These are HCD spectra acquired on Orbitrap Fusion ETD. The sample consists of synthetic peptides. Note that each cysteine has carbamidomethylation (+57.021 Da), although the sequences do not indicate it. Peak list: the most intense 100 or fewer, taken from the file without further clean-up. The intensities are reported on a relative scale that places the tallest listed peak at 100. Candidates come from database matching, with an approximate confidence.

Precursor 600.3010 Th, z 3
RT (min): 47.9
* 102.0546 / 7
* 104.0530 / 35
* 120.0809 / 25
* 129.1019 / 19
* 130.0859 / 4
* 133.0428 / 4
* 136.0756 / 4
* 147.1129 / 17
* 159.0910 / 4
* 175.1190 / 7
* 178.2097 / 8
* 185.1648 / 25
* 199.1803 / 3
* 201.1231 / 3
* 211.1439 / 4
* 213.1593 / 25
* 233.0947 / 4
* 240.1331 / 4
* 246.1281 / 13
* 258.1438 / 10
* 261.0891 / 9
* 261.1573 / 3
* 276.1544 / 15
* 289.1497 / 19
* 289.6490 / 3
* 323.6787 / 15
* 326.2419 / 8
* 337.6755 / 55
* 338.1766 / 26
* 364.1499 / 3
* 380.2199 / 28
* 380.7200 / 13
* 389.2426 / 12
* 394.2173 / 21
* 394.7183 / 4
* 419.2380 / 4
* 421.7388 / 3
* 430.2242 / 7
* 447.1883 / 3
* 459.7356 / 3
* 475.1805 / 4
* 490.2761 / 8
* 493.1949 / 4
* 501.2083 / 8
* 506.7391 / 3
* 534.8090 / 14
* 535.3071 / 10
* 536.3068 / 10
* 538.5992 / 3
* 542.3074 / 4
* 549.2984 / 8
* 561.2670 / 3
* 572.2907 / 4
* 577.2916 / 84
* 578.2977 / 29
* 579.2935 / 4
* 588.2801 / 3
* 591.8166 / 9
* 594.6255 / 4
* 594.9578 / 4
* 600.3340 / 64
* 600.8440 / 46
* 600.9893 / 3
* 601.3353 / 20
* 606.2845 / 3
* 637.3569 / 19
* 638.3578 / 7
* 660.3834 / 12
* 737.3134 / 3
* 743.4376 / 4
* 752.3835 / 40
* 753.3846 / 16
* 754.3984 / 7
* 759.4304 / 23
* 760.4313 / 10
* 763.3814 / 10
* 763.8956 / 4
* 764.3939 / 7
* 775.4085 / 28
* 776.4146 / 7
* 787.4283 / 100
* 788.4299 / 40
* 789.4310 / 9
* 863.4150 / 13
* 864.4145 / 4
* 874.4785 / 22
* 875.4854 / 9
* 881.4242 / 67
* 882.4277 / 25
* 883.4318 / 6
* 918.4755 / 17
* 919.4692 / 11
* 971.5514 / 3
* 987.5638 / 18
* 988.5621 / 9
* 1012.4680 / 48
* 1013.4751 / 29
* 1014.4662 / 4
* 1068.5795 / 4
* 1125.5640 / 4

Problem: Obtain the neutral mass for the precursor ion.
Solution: Neutral mass = 3 × (m/z − 1.00728) = 1797.881 Da.

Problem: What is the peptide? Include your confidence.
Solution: CIRFPLMEDTFIEK 0.99

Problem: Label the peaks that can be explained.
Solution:
102.0546: immonium E
104.0530: immonium M
120.0809: immonium F
129.1019: y1-18
130.0859: y1-17
133.0428: a1
147.1129: y1
211.1439: int(PL)
233.0947: int(ME-28)
246.1281: a2
258.1438: y2-18
261.0891: int(ME)
261.1573: int(FI)
276.1544: y2
289.1497: b4(2+)
289.6490: b4(2+) M+1
337.6755: b5(2+)
338.1766: b5(2+) M+1
364.1499: int(DTF)
389.2426: y3
394.2173: b6(2+)
394.7183: b6(2+) M+1
430.2242: b3
459.7356: b7(2+)
493.1949: int(EDTF)
506.7391: y8(2+)
549.2984: a4
577.2916: b4
578.2977: b4 M+1
579.2935: b4 M+2
594.6255: precursor-17(3+)
594.9578: precursor-17(3+) M+1
637.3569: y5
638.3578: y5 M+1
752.3835: y6
753.3846: y6 M+1
754.3984: y6 M+2
759.4304: a6
760.4313: a6 M+1
763.3814: y12(2+)
763.8956: y12(2+) M+1
787.4283: b6
788.4299: b6 M+1
789.4310: b6 M+2
863.4150: y7-18
864.4145: y7-18 M+1
881.4242: y7
882.4277: y7 M+1
883.4318: y7 M+2
918.4755: b7
919.4692: b7 M+1
1012.4680: y8
1013.4751: y8 M+1
1014.4662: y8 M+2
1125.5640: y9

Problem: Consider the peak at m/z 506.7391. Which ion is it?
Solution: The annotation at m/z 506.7391 is y8(2+), which stands for the last 8 residues (MEDTFIEK), charge 2+.

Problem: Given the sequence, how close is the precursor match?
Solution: Taking 600.3004 as the calculated m/z, the error equals +1.0 ppm.